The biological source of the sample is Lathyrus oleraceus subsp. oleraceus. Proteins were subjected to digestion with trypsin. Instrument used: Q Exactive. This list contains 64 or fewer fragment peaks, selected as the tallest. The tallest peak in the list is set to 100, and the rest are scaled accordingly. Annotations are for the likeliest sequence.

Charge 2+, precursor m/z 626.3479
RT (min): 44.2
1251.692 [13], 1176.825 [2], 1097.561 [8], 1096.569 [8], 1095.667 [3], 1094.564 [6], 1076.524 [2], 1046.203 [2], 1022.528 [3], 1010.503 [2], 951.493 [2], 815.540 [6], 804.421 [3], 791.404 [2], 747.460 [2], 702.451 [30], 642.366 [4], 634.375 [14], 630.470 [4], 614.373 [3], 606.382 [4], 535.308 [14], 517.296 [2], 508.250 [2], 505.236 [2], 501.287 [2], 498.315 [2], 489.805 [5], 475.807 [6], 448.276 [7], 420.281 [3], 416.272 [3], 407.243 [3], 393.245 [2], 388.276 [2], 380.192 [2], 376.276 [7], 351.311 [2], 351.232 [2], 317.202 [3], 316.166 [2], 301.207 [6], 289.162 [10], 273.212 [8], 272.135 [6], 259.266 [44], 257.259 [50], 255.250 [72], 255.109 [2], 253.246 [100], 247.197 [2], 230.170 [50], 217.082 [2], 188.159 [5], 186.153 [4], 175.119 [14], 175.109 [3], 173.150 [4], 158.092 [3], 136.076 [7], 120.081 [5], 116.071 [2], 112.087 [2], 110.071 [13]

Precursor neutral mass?
The neutral mass is 1250.681 Da, from (m/z − 1.00728) × 2.

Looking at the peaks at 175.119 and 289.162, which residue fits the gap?
Taking the difference yields 114.043, in agreement with asparagine (N), residue mass 114.043.

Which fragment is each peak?
Imm-R-17 (112.09) | Imm-F (120.08) | y1-17 (158.09) | y1 (175.12) | tag ion (230.17) | y2-17 (272.14) | a1 (273.21) | y2 (289.16) | b1 (301.21) | a2 (420.28) | b2 (448.28) | y4 (505.24) | b3-18 (517.30) | b3 (535.31) | a4 (606.38) | b4 (634.38) | b5 (747.46) | y7 (804.42) | y8 (951.49) | parent (1251.69)

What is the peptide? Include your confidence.
(tmt)-AFSVISENR, probability 99%

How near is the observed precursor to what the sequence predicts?
Theory gives m/z 626.3484; the error is then -0.8 ppm.

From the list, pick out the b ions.
b1, b2, b3, b4 and b5.

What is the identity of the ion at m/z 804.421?
It is y7 at m/z 804.421: the last 7 residues (SVISENR), charge 1+.